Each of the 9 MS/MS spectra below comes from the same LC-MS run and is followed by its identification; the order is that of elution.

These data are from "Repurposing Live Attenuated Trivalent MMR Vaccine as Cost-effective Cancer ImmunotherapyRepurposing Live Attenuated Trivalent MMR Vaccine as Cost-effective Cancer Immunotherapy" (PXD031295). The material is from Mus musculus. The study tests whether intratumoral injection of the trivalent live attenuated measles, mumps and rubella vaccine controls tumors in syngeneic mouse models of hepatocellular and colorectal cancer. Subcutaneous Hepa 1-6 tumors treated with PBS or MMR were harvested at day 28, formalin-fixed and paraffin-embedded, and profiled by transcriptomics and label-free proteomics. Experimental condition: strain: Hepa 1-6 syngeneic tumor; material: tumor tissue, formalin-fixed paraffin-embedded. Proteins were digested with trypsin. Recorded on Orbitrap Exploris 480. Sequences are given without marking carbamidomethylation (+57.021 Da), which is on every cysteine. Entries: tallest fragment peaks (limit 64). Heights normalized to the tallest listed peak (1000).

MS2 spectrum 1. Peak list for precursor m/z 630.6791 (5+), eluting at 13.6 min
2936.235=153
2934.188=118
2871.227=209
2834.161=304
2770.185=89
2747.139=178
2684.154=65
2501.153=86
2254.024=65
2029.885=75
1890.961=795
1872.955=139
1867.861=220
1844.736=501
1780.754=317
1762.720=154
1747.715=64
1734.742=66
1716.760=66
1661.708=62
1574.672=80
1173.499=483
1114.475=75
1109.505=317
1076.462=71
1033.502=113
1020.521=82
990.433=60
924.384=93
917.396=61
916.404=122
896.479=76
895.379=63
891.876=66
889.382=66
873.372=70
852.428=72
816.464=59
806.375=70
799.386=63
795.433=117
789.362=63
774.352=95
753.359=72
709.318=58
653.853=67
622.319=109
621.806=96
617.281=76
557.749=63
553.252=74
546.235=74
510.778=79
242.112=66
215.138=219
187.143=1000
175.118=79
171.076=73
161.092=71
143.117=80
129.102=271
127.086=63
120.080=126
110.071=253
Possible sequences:
#1 TLTSGGHAEHEGKPYCNHPCYSAM[Oxidation]FGPK, probability 0.90
PTMs: oxidation on M24 | Calculated monoisotopic mass: 3148.3590 Da | Neutral mass: 3148.359 Da | Order taken from the database: T1-L2, G5-E11, G12-K13, Y15-H18, C20-Y21, S22-K28
Ions assigned: 110.071 is imm(H), 120.080 is imm(F), 129.102 is y1-H2O, 187.143 is a2, 215.138 is b2, 753.359 is y7, 774.352 is b15-H2O(2+), 916.404 is y24(3+), 1076.462 is y9, 1109.505 is y10-CH4SO, 1173.499 is y10, 1747.715 is y14, 1780.754 is y15-CH4SO, 1844.736 is y15, 2029.885 is y17, 2684.154 is b24-H2O, 2747.139 is y24, 2770.185 is y25-CH4SO, 2834.161 is y25, 2871.227 is y26-CH4SO

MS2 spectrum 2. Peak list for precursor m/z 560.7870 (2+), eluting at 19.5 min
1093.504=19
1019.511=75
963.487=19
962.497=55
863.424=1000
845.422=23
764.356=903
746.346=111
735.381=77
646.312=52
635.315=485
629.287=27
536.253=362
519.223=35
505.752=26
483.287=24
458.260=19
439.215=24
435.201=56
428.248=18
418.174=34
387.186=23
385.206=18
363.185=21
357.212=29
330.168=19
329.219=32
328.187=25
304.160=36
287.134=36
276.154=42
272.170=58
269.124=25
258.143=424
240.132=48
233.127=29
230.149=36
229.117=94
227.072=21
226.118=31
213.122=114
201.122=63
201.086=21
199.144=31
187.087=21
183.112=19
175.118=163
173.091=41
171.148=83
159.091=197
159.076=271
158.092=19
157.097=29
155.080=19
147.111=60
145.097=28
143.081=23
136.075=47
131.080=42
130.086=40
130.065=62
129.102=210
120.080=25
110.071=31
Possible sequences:
#1 TGVVEVTMER, probability 0.99
PTMs: none | Calculated monoisotopic mass: 1119.5594 Da | Neutral mass: 1119.559 Da | Order taken from the database: none
Ions assigned: 129.102 is GV-CO internal, 131.080 is a2, 157.097 is GV internal, 158.092 is y1-NH3, 159.076 is b2, 171.148 is VV-CO internal, 175.118 is y1, 183.112 is VT-H2O internal, 199.144 is VV internal, 201.122 is VT internal, 229.117 is VE internal, 230.149 is a3, 240.132 is b3-H2O, 258.143 is b3, 287.134 is y2-NH3, 304.160 is y2, 328.187 is VVE internal, 329.219 is a4, 357.212 is b4, 385.206 is GVVE internal, 418.174 is y3-NH3, 435.201 is y3, 519.223 is y4-NH3, 536.253 is y4, 635.315 is y5, 746.346 is y6-H2O, 764.356 is y6, 845.422 is y7-H2O, 863.424 is y7, 962.497 is y8, 1019.511 is y9

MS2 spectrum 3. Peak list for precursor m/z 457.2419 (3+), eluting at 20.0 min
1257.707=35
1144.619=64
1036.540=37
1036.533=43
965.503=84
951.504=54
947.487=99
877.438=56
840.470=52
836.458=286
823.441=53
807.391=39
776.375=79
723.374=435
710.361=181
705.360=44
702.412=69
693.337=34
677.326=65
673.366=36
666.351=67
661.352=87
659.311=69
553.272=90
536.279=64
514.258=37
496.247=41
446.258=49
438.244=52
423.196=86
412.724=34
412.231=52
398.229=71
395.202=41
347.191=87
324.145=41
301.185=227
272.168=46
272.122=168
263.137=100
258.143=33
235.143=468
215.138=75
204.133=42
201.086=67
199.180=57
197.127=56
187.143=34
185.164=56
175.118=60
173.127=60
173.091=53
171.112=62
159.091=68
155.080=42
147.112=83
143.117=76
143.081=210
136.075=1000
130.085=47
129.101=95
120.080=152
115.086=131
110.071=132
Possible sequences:
#1 YVAAELGLDHPGK, probability 0.99
PTMs: none | Calculated monoisotopic mass: 1368.7038 Da | Neutral mass: 1368.704 Da | Order taken from the database: Y1-V2
Ions assigned: 110.071 is imm(H), 115.086 is AA-CO internal, 129.101 is y1-H2O, 130.085 is y1-NH3, 136.075 is imm(Y), 143.081 is AA internal, 143.117 is VA-CO internal, 147.112 is y1, 155.080 is PG internal, 171.112 is VA internal, 173.091 is AE-CO internal, 201.086 is AE internal, 204.133 is y2, 235.143 is a2, 263.137 is b2, 272.122 is AAE internal, 301.185 is y3, 423.196 is GLDH internal, 438.244 is y4, 553.272 is y5, 666.351 is y6, 705.360 is y7-H2O, 723.374 is y7, 836.458 is y8, 947.487 is y9-H2O, 965.503 is y9, 1036.540 is y10

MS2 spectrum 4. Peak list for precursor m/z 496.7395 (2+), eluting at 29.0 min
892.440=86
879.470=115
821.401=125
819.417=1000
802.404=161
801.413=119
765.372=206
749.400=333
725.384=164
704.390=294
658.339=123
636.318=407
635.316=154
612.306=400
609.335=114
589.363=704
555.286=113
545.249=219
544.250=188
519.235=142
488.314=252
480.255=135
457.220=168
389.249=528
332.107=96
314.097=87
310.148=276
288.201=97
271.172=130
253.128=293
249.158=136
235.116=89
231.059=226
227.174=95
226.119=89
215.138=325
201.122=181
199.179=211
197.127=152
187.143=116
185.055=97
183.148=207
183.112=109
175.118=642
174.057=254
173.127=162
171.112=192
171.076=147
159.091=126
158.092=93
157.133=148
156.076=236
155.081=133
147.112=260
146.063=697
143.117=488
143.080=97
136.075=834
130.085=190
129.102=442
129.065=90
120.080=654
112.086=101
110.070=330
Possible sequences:
#1 [Acetyl]-MDDKASVGK, probability 0.99
PTMs: acetylation on the N-terminus | Calculated monoisotopic mass: 991.4644 Da | Neutral mass: 991.464 Da | Order taken from the database: K4-G8
Ions assigned: 129.102 is y1-H2O, 130.085 is y1-NH3, 146.063 is a1, 147.112 is y1, 174.057 is b1, 589.363 is y6, 704.390 is y7, 801.413 is y8-H2O, 819.417 is y8

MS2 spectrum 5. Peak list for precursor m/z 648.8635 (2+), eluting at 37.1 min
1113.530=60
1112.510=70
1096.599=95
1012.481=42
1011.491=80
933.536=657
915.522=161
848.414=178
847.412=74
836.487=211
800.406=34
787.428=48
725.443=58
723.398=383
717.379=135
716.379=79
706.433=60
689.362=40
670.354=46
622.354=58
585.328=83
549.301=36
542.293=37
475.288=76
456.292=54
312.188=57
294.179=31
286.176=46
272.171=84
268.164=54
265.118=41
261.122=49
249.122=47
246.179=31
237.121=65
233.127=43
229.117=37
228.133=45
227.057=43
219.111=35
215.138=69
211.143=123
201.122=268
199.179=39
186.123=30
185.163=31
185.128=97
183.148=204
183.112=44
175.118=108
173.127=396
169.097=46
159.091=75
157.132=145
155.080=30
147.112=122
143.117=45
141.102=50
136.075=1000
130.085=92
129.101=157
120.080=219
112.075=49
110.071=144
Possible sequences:
#1 SLYPLTFTQVK, probability 0.99
PTMs: none | Calculated monoisotopic mass: 1295.7125 Da | Neutral mass: 1295.712 Da | Order taken from the database: S1-L2, T8-Q9
Ions assigned: 120.080 is imm(F), 129.101 is y1-H2O, 130.085 is y1-NH3, 136.075 is imm(Y), 147.112 is y1, 173.127 is a2, 183.112 is b2-H2O, 183.148 is PL-CO internal, 201.122 is b2, 211.143 is PL internal, 215.138 is LT internal, 228.133 is QV internal, 233.127 is YP-CO internal, 246.179 is y2, 249.122 is TF internal, 261.122 is YP internal, 294.179 is PLT-H2O internal, 312.188 is PLT internal, 475.288 is y4, 622.354 is y5, 723.398 is y6, 836.487 is y7, 915.522 is y8-H2O, 933.536 is y8, 1096.599 is y9

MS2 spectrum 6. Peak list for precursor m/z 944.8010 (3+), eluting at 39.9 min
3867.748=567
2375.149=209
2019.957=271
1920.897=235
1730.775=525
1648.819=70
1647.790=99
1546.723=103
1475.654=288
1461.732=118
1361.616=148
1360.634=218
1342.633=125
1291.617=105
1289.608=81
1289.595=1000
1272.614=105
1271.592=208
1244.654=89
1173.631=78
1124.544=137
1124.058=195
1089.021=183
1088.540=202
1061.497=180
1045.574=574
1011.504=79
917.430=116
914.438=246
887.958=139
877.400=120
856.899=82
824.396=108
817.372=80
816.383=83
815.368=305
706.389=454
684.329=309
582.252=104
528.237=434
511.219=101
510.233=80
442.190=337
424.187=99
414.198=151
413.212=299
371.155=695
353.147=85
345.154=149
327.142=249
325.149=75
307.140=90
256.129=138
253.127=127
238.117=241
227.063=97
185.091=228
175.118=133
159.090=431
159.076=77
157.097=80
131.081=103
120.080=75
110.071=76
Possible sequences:
#1 GTWLQAGVVSWGEGCAQPNKPGIYTR, probability 0.99
PTMs: only the fixed ones | Calculated monoisotopic mass: 2831.3813 Da | Neutral mass: 2831.381 Da | Order taken from the database: G1-T2, G7-V8, G12-E13, G14-C15, P18-K20, P21-T25
Ions assigned: 131.081 is a2, 159.076 is b2, 159.090 is imm(W), 175.118 is y1, 327.142 is b3-H2O, 345.154 is b3, 706.389 is y6, 824.396 is y15(2+), 917.430 is y16(2+), 1045.574 is y9, 1088.540 is y20(2+), 1124.058 is y21(2+), 1173.631 is y10, 1244.654 is y11, 1461.732 is y13, 1647.790 is y15, 1920.897 is y17, 2019.957 is y18, 2375.149 is y22

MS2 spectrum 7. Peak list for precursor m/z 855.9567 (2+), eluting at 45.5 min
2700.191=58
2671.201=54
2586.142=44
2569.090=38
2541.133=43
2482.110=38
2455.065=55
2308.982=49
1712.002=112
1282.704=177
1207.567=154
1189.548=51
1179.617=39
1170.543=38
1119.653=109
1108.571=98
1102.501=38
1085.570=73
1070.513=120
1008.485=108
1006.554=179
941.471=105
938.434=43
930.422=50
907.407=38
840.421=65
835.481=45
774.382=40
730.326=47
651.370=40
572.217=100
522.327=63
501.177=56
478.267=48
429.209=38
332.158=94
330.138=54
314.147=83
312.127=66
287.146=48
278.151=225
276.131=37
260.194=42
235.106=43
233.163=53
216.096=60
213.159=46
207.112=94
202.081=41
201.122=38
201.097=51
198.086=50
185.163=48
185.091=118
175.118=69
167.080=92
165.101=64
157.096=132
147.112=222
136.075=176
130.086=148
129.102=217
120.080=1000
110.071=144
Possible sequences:
#1 GGSQVYIGNALEYVLK, probability 0.99
PTMs: none | Calculated monoisotopic mass: 1709.8988 Da | Neutral mass: 1709.899 Da | Order taken from the database: G1-S3, G8-N9, A10-L11, Y13-V14
Ions assigned: 129.102 is y1-H2O, 130.086 is y1-NH3, 136.075 is imm(Y), 147.112 is y1, 202.081 is b3, 260.194 is y2, 312.127 is b4-H2O, 330.138 is b4, 429.209 is b5, 522.327 is y4, 651.370 is y5, 835.481 is y7, 930.422 is b10-NH3, 1006.554 is y9, 1119.653 is y10, 1282.704 is y11

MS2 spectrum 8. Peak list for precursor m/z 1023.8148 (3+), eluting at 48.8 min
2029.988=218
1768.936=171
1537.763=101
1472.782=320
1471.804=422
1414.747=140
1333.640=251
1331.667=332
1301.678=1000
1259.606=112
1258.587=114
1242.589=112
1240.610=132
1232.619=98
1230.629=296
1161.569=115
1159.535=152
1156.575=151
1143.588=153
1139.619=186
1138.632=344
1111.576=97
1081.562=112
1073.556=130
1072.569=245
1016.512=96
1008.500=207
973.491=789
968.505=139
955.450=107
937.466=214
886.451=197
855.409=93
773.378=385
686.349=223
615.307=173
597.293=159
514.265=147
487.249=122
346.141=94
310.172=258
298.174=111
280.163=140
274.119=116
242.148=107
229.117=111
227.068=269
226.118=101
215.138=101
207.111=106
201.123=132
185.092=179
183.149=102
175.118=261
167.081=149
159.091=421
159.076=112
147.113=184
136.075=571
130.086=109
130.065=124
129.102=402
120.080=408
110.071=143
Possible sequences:
#1 KNPSGSWESWVMDAYTSAVSLSATGFYK, probability 0.99
PTMs: none | Calculated monoisotopic mass: 3068.4226 Da | Neutral mass: 3068.423 Da | Order taken from the database: K1-W10, M12-Y15, G25-F26
Ions assigned: 120.080 is imm(F), 129.102 is y1-H2O, 130.086 is y1-NH3, 136.075 is imm(Y), 147.113 is y1, 159.076 is SA internal, 159.091 is imm(W), 167.081 is PS-H2O internal, 185.092 is PS internal, 201.123 is SL internal, 226.118 is b2-NH3, 274.119 is SW internal, 310.172 is y2, 346.141 is VMD internal, 487.249 is y9(2+), 514.265 is y4, 597.293 is y5-H2O, 615.307 is y5, 686.349 is y6, 773.378 is y7, 886.451 is y8, 973.491 is y9, 1072.569 is y10, 1143.588 is y11, 1159.535 is b10, 1230.629 is y12, 1258.587 is b11, 1331.667 is y13

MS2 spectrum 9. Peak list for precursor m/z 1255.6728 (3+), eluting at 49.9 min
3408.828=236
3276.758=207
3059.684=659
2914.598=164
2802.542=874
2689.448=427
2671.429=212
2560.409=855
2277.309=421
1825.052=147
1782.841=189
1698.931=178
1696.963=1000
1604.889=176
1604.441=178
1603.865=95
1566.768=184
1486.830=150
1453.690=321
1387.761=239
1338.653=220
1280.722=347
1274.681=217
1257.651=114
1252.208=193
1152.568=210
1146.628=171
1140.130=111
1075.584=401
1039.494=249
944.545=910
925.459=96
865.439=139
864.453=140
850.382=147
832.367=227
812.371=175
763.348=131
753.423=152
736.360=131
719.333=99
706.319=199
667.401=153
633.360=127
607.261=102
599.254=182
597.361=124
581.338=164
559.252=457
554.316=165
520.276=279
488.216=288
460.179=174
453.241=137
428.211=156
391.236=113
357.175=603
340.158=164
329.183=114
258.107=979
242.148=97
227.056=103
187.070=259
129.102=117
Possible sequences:
#1 DAAVMAFGSILEGPEPNQLKPLVIQAMPTLIELMK, probability 0.99
PTMs: none | Calculated monoisotopic mass: 3763.9966 Da | Neutral mass: 3763.997 Da | Order taken from the database: D1-A2, P14-E15, P16-L19, P21-L22, P28-L30, L33-K35
Ions assigned: 129.102 is y1-H2O, 187.070 is b2, 242.148 is QL internal, 258.107 is b3, 329.183 is a4, 340.158 is PNQ internal, 357.175 is b4, 391.236 is y3, 453.241 is PNQL internal, 488.216 is b5, 520.276 is y4, 554.316 is PTLIE internal, 559.252 is b6, 581.338 is PNQLK internal, 633.360 is y5, 667.401 is PTLIEL internal, 706.319 is b7, 763.348 is b8, 832.367 is b9-H2O, 850.382 is b9, 944.545 is y8, 1075.584 is y9, 1146.628 is y10, 1252.208 is y22(2+), 1257.651 is y11-NH3, 1274.681 is y11, 1280.722 is y23(2+), 1387.761 is y12, 1486.830 is y13, 1603.865 is y29(2+), 1696.963 is y15, 1825.052 is y16, 2277.309 is y20, 2560.409 is y23, 2671.429 is y24-H2O, 2689.448 is y24, 2802.542 is y25, 3059.684 is y28, 3408.828 is y31